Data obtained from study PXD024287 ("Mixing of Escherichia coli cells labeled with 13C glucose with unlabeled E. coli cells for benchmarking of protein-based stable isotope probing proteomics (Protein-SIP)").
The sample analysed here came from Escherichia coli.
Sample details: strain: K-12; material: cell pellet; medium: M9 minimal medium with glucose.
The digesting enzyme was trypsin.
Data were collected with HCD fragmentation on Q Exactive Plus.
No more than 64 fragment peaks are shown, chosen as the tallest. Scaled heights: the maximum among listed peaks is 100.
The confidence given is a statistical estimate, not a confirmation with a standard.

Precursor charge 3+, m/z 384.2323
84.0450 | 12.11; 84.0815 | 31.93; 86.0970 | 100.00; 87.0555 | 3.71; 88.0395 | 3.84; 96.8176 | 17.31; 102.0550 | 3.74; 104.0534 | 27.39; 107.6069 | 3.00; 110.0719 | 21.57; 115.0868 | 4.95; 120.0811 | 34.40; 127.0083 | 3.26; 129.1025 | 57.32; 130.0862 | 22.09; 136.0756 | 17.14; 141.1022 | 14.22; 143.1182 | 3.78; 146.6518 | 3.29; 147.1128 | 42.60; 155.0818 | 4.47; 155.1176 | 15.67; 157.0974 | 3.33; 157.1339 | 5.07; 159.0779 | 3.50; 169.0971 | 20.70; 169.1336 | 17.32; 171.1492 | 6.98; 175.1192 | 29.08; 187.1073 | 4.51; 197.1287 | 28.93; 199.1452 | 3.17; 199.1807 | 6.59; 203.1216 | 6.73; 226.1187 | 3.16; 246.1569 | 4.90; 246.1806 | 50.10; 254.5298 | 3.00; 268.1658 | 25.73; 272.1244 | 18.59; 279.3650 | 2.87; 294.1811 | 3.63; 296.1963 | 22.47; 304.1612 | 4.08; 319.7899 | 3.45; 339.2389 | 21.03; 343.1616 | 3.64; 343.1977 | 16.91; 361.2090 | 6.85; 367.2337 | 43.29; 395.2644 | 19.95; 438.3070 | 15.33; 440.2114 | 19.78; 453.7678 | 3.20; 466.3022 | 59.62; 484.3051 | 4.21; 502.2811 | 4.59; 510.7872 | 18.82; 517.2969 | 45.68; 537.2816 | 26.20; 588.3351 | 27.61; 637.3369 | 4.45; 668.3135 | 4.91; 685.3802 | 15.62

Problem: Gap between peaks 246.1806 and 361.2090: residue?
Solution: The peaks are 115.0284 apart, matching aspartate (D) with residue mass 115.0269.

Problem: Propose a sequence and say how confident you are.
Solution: APVVVPAGVDVK
Estimated confidence: 99%

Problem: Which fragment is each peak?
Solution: 147.1128 (y1), 246.1806 (y2), 361.2090 (y3), 517.2969 (y5), 588.3351 (y6), 343.1977 (y7^2+), 169.0971 (b2), 268.1658 (b3), 367.2337 (b4), 466.3022 (b5), 129.1025 (y1-H2O), 130.0862 (y1-NH3), 141.1022 (a2), 339.2389 (a4), 438.3070 (a5), 226.1187 (int PAG), 272.1244 (int GVD), 296.1963 (int PVV), 343.1616 (int AGVD), 395.2644 (int PVVV), 440.2114 (int PAGVD), 84.0815 (immonium K-NH3), 88.0395 (immonium D)

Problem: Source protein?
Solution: Large ribosomal subunit protein uL6 (rplF, P0AG57), residues 7 to 18.